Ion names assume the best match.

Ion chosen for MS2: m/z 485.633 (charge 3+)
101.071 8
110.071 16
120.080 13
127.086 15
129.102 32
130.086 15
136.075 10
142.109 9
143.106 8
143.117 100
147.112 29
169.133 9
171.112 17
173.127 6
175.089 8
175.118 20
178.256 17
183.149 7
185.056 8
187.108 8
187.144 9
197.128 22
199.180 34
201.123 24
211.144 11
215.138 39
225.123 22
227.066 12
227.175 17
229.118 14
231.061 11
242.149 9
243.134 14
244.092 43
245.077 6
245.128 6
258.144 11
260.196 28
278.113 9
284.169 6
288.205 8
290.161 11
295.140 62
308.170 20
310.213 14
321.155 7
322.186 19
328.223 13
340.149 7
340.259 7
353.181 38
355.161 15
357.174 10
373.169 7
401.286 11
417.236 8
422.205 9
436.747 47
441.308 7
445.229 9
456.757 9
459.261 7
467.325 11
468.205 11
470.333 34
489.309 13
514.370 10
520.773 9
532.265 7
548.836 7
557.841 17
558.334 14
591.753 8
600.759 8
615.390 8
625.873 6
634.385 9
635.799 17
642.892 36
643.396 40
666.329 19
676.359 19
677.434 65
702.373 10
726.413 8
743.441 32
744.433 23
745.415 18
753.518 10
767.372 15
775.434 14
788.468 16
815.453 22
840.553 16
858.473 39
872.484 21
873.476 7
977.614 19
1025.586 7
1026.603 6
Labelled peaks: {"110.071": "imm H", "129.102": "y1-18", "130.086": "y1-17", "143.117": "a2", "147.112": "y1", "171.112": "b2", "187.144": "y3^2", "258.144": "SGL internal", "260.196": "y2", "308.170": "b6^2", "436.747": "b9^2", "445.229": "GIHH internal", "470.333": "y4", "489.309": "y9^2", "548.836": "y10-18^2", "557.841": "y10^2", "634.385": "y12-17^2", "642.892": "y12^2", "643.396": "y12^2 M+1", "702.373": "b7", "753.518": "y7", "840.553": "y8", "872.484": "b9", "977.614": "y9"}
Possible peptides:
  GIGIHHSGLLPILK | confident, 99%
Monoisotopic mass: 1453.8769 Da | Explained intensity: 33% | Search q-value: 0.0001 | Residues whose order the peaks leave open: G1-I2, G3-I4, G8-L9

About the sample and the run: Conditions of this sample: organism: Saccharomyces cerevisiae. Digestion of the proteins employed trypsin. The technique used to fragment the peptides was HCD.